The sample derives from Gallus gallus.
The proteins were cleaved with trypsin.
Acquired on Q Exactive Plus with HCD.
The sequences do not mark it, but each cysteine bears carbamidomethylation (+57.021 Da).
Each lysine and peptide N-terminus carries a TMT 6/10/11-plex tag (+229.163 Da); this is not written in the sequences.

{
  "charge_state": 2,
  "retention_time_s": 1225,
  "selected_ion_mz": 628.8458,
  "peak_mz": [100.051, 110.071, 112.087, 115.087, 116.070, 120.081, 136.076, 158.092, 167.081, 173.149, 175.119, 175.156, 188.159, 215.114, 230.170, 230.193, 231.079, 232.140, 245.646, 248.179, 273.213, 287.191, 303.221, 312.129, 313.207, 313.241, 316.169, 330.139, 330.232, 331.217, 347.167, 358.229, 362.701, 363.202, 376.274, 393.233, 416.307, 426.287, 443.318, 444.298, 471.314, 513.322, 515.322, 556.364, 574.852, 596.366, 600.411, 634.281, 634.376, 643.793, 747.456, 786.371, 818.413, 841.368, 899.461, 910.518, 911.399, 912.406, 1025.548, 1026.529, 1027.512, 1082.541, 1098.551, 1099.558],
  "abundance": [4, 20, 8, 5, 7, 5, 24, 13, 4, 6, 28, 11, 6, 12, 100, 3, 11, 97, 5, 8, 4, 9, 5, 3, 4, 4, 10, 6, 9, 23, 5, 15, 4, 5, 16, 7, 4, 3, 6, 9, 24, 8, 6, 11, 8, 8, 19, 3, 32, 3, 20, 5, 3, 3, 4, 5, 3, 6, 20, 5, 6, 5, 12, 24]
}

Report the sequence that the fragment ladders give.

Precursor m/z = 628.8458, charge = 2+, neutral mass = 1255.677 Da.

Start at 19.018 (water plus a proton) and follow the y series from the C-terminus:
y1 175.119: +156.101 = R
y2 232.140: +57.021 = G
y3 347.167: +115.027 = tentatively D
y(n) 786.371: +439.204 = a gap that this step does not resolve
y(n) 899.461: +113.090 = L/I
Subtracting the last y ion from MH+: 357.22 = tentatively Q, or A + G, after taking off the terminal +229.16, order unknown

Series: b; read from: N-terminus; start: a proton (1.007):
b1 287.191: +286.184 = G with the terminal +229.16
b2 358.229: +71.038 = A
b3 471.314: +113.085 = L/I
b4 634.376: +163.062 = Y
b5 747.456: +113.080 = L/I
b6 910.518: +163.062 = Y
b7 1025.548: +115.030 = tentatively D
Remainder from the last b ion to MH+ minus water: 213.13 = tentatively G + R, or N + V, order unknown

Combined: GALYLY<115.030>GR. These steps give only the mass of each gap. L stands for leucine or isoleucine, which have the same mass.

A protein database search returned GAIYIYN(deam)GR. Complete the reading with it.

115.030 Da is N(deam), whose residues add up to 115.027.
Its calculated mass is 1255.676 Da, and the precursor gives 1255.677.

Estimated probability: 0.99
Peak assignments: 175.119 is y1, 232.140 is y2, 347.167 is y3, 786.371 is y6, 899.461 is y7, 287.191 is b1, 358.229 is b2, 471.314 is b3, 634.376 is b4, 747.456 is b5, 910.518 is b6, 1025.548 is b7, 158.092 is y1-NH3, 215.114 is y2-NH3, 330.139 is y3-NH3, 330.232 is a2, 443.318 is a3, 112.087 is immonium R-NH3, 136.076 is immonium Y, 230.170 is tag ion